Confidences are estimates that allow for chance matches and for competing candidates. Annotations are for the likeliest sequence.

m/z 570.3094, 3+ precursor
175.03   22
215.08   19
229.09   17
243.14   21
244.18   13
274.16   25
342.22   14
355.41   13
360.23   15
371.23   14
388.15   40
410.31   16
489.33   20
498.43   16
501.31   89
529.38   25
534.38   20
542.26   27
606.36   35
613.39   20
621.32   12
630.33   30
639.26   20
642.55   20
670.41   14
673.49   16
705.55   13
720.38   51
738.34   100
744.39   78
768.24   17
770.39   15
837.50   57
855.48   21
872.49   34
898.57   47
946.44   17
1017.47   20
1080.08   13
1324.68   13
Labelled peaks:
- 175.03: y1
- 274.16: y2
- 388.15: y3
- 501.31: y4
- 630.33: y5
- 744.39: y6
- 872.49: y7
- 639.26: b6
- 738.34: b7
- 837.50: b8
- 768.24: b14^2
- 371.23: y3-17
- 613.39: y5-17
- 1324.68: y12-17
- 621.32: b6-18
- 720.38: b7-18
- 410.31: b8-18^2
Sequences that fit:
- THEALSVVQNELNVR	0.99
Calculated monoisotopic mass: 1707.8904 Da; Precursor mass error: +9.3 ppm; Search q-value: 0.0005; Stretches of unproven order: T1-S6

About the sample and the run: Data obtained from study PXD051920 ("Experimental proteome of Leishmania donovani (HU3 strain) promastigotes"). Sample origin: Leishmania donovani. Recorded for this sample: strain: HU3; material: promastigote cells; time: mid-logarithmic growth phase; medium: RPMI with 10% fetal bovine serum and hemin. Digestion: trypsin. Mass spectrometer used: LTQ Orbitrap Velos. Low-resolution MS/MS; allow 0.5 m/z on fragment masses.